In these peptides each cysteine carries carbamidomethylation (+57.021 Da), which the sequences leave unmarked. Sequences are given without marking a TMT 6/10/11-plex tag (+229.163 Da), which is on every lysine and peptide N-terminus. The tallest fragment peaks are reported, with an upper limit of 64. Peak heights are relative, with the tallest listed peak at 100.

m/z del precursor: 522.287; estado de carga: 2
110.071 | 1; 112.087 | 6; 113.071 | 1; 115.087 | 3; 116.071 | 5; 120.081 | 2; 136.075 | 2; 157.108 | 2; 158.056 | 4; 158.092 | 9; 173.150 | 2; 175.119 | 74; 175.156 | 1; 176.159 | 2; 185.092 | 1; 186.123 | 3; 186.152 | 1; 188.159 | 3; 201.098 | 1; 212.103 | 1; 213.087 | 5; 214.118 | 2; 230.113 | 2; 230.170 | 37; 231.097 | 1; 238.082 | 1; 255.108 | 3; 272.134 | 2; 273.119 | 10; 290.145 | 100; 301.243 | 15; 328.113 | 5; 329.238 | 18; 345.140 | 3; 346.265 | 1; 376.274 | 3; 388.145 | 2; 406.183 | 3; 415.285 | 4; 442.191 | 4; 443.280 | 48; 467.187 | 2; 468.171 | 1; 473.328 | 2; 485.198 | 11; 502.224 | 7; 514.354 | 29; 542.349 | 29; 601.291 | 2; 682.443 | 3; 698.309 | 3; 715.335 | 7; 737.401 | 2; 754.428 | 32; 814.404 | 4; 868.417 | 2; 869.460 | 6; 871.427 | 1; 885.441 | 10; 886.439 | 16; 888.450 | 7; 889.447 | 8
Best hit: VNVPDDR (99%)
Modified residues: only the fixed ones
Share of listed intensity explained: 82%
Bonds covered: 5 of 6
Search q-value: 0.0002
Protein: Obg-like ATPase 1 (CHLRE_02g104900v5, A8I495)
Residues: 63-69
Observed mass: 1042.559 Da
Stretches of unproven order: P4-D5
Marked peaks: 175.119 [y1], 290.145 [y2], 502.224 [y4], 601.291 [y5], 715.335 [y6], 329.238 [b1], 443.280 [b2], 542.349 [b3], 754.428 [b5], 869.460 [b6], 157.108 [y1-H2O], 158.092 [y1-NH3], 272.134 [y2-H2O], 273.119 [y2-NH3], 388.145 [y3-NH3], 485.198 [y4-NH3], 698.309 [y6-NH3], 737.401 [b5-NH3], 301.243 [a1], 415.285 [a2], 514.354 [a3], 185.092 [internal PD-CO], 186.123 [internal NV-CO], 213.087 [internal PD], 214.118 [internal NV], 328.113 [internal PDD], 112.087 [Imm-R-NH3], 230.170 [tag ion]

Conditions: The specimen is from Chlamydomonas reinhardtii. Recorded for this sample: method: TMT 6-plex, Q Exactive Plus. Proteins were proteolysed with trypsin. Peptides were fragmented with HCD.